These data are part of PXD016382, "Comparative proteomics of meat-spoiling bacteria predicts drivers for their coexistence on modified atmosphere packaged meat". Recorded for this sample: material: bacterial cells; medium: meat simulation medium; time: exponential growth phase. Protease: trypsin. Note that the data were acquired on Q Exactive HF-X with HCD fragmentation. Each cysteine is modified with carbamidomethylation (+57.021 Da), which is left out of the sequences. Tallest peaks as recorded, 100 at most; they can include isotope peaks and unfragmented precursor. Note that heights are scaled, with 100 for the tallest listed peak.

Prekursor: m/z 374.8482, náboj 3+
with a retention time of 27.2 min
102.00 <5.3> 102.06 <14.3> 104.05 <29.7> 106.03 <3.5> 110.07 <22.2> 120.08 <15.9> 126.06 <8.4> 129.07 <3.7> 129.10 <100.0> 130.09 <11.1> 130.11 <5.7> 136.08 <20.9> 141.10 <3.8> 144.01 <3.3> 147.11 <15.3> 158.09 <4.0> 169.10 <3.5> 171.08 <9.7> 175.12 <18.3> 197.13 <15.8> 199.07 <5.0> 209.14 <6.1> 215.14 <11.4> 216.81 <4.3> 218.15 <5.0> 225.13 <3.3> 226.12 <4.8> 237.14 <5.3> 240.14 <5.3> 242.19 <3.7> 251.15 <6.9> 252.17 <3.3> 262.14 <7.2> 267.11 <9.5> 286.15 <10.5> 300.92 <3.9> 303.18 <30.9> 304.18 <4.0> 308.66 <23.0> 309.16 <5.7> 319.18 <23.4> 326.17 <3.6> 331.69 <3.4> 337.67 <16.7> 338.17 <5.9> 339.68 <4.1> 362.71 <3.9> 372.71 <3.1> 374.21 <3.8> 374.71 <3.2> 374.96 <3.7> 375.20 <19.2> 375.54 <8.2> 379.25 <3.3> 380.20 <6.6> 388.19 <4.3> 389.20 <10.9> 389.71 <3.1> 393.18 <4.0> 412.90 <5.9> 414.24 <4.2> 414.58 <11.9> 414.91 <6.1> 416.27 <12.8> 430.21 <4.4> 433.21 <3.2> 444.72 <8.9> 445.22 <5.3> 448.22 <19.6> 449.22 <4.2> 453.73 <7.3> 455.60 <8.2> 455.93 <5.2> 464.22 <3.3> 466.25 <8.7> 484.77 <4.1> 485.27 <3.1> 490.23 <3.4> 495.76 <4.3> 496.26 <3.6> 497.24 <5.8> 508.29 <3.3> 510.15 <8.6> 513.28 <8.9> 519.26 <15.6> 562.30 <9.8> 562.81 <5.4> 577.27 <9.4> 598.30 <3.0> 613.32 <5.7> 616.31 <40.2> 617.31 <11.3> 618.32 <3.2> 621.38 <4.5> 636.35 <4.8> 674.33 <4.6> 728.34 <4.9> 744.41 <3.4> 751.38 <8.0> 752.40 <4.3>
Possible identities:
1) ESEDRLMDK (high, 99%)
Modified residues: none
Chemical formula: C44H75N13O19S
Protein match: ParB/RepB/Spo0J family partition protein (RAK27_13050, A0AAW9K135)
Protein positions: 248-256
Residues whose order the peaks leave open: R5-L6
Interpreted peaks: 102.06 a(1); 104.05 imm. M; 129.10 y(1)-H2O; 130.09 y(1)-NH3; 130.11 y(1)-H2O 13C; 147.11 y(1); 199.07 b(2)-H2O; 262.14 y(2); 331.69 y(5)++; 380.20 y(6)-H2O++; 389.20 y(6)++; 389.71 y(6)++ 13C; 393.18 y(3); 444.72 y(7)-H2O++; 445.22 y(7)-H2O++ 13C; 453.73 y(7)++; 497.24 y(8)++
Probable second peptide in the scan: MKLHELKPAEGSR, charge 4, m/z 374.71; its peaks: 175.12 y(1); 319.18 y(3); 448.22 y(4); 519.26 y(5); 616.31 y(6); 744.41 y(7)